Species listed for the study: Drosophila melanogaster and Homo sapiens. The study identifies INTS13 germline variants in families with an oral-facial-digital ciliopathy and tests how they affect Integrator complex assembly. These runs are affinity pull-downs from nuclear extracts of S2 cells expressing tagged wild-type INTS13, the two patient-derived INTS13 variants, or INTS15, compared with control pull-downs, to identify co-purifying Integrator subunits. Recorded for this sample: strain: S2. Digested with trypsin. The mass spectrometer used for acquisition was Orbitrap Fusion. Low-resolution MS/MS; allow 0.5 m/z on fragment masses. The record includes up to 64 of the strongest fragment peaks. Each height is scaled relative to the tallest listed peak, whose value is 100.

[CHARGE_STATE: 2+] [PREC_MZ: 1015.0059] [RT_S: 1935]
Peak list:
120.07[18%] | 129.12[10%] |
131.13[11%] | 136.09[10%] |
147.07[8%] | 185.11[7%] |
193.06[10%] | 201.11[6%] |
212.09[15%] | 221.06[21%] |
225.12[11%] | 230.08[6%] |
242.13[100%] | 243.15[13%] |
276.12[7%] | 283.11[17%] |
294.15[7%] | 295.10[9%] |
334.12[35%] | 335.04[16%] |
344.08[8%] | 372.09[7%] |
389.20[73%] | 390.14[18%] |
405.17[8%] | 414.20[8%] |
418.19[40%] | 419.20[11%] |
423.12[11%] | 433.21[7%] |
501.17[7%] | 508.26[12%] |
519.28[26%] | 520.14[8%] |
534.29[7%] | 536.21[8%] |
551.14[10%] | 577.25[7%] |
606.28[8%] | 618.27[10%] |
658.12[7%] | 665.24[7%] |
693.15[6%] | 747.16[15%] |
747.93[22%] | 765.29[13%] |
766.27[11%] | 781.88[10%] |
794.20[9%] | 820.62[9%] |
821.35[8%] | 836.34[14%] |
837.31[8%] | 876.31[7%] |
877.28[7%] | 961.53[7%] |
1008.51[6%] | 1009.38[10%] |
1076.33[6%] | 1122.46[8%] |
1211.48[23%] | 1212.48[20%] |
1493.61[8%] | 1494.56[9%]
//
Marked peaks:
242.13 b2
389.20 b3
418.19 y4
519.28 y5 or b4-NH3
1211.48 y11
1212.48 y11 13C
390.14 b3 13C
120.07 F immonium
836.34 y8
765.29 y7
508.26 a4
225.12 b2-NH3
419.20 y4 13C
136.09 Y immonium
129.12 y1-H2O
618.27 y6
821.35 y15^2+
536.21 b4
837.31 y8 13C
606.28 y11^2+
147.07 y1
372.09 b3-NH3
501.17 y5-H2O
First choice: LQFFPNAPYDAFVTPSSK
Confidence: near certain
Modifications: none; Chemical formula: C97H137N21O27; Calculated mass: 2027.9993 Da; Matched intensity: 53%; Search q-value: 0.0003; Source protein: Over compensating males, isoform A (ocm, Q9W198); Protein positions: 1622-1639; Taxon: Drosophila melanogaster